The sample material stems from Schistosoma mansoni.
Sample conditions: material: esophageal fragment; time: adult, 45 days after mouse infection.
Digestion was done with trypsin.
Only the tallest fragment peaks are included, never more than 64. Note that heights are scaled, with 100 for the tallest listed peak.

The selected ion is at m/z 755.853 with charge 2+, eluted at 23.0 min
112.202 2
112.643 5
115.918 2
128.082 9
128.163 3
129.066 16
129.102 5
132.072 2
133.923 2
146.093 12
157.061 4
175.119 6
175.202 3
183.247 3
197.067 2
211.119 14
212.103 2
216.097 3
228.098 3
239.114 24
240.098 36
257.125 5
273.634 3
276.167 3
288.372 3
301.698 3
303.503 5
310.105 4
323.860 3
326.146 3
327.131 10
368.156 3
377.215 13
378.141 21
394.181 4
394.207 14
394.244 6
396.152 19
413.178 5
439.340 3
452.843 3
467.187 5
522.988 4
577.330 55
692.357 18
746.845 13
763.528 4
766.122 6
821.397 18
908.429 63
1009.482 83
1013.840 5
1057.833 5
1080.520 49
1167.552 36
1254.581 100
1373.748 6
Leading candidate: QQSSATSEDSITTR, very strong
Mods: none
Bonds covered: 11 of 13
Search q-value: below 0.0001
Observed mass: 1509.691 Da
Order taken from the database: S10-I11
Fragment annotation: 1254.581 [y12], 1009.482 [y9], 908.429 [y8], 577.330 [y5], 1080.520 [y10], 240.098 [b2-NH3], 1167.552 [y11], 239.114 [b2-H2O], 692.357 [y6], 821.397 [y7], 377.215 [y3], 746.845 [parent-H2O^2], 327.131 [b3-NH3], 175.119 [y1], 413.178 [b4-H2O], 257.125 [b2], 326.146 [b3-H2O], 276.167 [y2], 216.097 [int. QS]